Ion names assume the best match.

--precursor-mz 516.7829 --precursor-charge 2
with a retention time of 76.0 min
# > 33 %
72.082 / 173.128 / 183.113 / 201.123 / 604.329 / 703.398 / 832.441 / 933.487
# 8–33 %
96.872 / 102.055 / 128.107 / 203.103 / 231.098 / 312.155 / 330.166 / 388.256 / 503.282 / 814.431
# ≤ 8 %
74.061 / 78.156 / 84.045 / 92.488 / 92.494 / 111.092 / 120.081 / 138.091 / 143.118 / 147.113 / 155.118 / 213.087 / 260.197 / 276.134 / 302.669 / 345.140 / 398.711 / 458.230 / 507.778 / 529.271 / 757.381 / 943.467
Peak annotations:
- imm. V, 72.08
- imm. T, 74.06
- imm. E-H2O, 84.05
- imm. E, 102.06
- y1, 147.11
- a2, 173.13
- b2-H2O, 183.11
- b2, 201.12
- int. TE-CO, 203.10
- int. TE-H2O, 213.09
- int. TE, 231.10
- y2, 260.20
- y5^2+, 302.67
- b3-H2O, 312.16
- b3, 330.17
- int. TDQ, 345.14
- y3, 388.26
- y4, 503.28
- precursor-H2O^2+, 507.78
- y5, 604.33
- y6, 703.40
- y7-H2O, 814.43
- y7, 832.44
- y8, 933.49
Possible sequences:
* VTEVTDQLK: 99%
Modifications: none; Share of listed intensity explained: 87%; Residues the ladder does not order: none

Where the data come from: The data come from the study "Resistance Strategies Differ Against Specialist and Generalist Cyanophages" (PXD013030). Experimental condition: organism: Synechococcus; treatment: cyanophage infection. The protease used was trypsin. The instrument in this experiment was Q Exactive; ions were fragmented by HCD.